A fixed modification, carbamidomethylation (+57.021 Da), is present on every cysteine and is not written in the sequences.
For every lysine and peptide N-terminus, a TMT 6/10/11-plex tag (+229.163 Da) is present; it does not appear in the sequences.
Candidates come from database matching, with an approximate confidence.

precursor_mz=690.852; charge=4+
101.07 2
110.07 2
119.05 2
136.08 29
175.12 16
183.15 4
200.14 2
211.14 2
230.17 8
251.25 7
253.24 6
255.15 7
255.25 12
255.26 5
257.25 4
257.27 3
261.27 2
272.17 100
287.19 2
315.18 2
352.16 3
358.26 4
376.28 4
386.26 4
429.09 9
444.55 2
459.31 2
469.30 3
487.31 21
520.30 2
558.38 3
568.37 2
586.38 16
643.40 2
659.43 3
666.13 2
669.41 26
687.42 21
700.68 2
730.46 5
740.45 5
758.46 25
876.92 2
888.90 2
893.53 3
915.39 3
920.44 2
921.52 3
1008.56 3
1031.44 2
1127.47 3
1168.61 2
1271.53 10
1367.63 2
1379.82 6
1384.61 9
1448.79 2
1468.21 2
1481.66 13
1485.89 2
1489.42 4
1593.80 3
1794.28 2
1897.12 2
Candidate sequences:
  GVTVTAYSPLGSPDRPWASSDDPR | good
PTMs: only the fixed ones | Matched intensity: 69% | Backbone bonds with an ion: 10 of 23 | Species: Cyprinodon variegatus
Identified fragments:
101.07 2 unassigned
110.07 2 unassigned
119.05 2 unassigned
136.08 29 immonium Y
175.12 16 y1
183.15 4 internal PL-CO
200.14 2 unassigned
211.14 2 internal PL
230.17 8 cleaved tag
251.25 7 unassigned
253.24 6 unassigned
255.15 7 y2-NH3
255.25 12 unassigned
255.26 5 unassigned
257.25 4 unassigned
257.27 3 unassigned
261.27 2 unassigned
272.17 100 y2
287.19 2 b1
315.18 2 unassigned
352.16 3 unassigned
358.26 4 a2
376.28 4 unassigned
386.26 4 b2
429.09 9 unassigned
444.55 2 unassigned
459.31 2 a3
469.30 3 b3-H2O
487.31 21 b3
520.30 2 unassigned
558.38 3 a4
568.37 2 b4-H2O
586.38 16 b4
643.40 2 unassigned
659.43 3 a5
666.13 2 unassigned
669.41 26 b5-H2O
687.42 21 b5
700.68 2 unassigned
730.46 5 a6
740.45 5 b6-H2O
758.46 25 b6
876.92 2 y16++
888.90 2 unassigned
893.53 3 a7
915.39 3 y8-H2O
920.44 2 y17++
921.52 3 b7
1008.56 3 b8
1031.44 2 unassigned
1127.47 3 unassigned
1168.61 2 unassigned
1271.53 10 unassigned
1367.63 2 unassigned
1379.82 6 unassigned
1384.61 9 unassigned
1448.79 2 unassigned
1468.21 2 unassigned
1481.66 13 unassigned
1485.89 2 unassigned
1489.42 4 unassigned
1593.80 3 unassigned
1794.28 2 unassigned
1897.12 2 unassigned

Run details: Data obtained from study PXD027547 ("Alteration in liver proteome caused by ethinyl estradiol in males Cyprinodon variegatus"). Biological source: Cyprinodon variegatus. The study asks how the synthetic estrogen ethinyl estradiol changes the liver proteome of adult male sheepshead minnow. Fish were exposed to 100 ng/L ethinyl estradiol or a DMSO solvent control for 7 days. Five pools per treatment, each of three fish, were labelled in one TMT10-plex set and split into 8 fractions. Conditions of this sample: run type: fraction series; material: liver; sex: male; TMT mix: 5 ethinyl estradiol 100 ng/L pools and 5 solvent control (DMSO) pools; time: 7 days exposure. The peptides come from proteins digested with trypsin. The data come from LTQ Orbitrap Elite.